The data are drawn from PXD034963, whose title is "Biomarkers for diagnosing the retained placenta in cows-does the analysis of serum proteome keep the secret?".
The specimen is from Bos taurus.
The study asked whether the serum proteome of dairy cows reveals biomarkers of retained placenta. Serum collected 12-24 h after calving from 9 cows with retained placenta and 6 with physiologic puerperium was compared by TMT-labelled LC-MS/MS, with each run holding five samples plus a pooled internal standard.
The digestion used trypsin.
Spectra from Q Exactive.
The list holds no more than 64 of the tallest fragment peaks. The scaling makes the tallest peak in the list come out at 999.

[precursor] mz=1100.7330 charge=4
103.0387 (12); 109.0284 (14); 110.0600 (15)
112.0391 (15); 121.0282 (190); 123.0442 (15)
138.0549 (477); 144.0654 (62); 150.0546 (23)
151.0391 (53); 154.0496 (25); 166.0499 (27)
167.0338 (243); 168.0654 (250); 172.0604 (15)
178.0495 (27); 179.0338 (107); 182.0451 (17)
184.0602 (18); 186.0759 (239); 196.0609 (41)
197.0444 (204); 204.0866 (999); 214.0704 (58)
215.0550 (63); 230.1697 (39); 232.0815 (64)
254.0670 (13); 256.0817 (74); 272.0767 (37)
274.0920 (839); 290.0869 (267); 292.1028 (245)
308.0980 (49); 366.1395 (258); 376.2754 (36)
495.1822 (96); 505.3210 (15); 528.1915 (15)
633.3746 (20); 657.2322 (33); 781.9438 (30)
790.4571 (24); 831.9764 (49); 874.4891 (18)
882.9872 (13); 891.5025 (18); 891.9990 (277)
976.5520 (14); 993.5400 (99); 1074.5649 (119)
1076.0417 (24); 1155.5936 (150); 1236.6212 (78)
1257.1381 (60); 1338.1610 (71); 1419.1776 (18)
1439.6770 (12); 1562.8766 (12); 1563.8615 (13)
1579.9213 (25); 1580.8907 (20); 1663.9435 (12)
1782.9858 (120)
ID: (+229.16)-FNLTEIQEK(+229.16), glycosylated (about 2820 Da of glycan, composition uncertain), 0.90
Measured neutral mass: 4398.903 Da
Ions assigned:
138.0549	HexNAc fragment oxonium
144.0654	HexNAc fragment oxonium
168.0654	HexNAc-2H2O oxonium
186.0759	HexNAc-H2O oxonium
204.0866	HexNAc oxonium
230.1697	intact tag
274.0920	NeuAc-H2O oxonium
292.1028	NeuAc oxonium
366.1395	HexHexNAc oxonium
376.2754	y1
505.3210	y2
528.1915	Hex2HexNAc oxonium
633.3746	y3
657.2322	HexHexNAcNeuAc oxonium
790.4571	Y0^2+
891.9990	Y1^2+
976.5520	y6
993.5400	Y2^2+
1074.5649	Y3^2+
1155.5936	Y4^2+
1236.6212	Y5^2+
1579.9213	Y0
1782.9858	Y1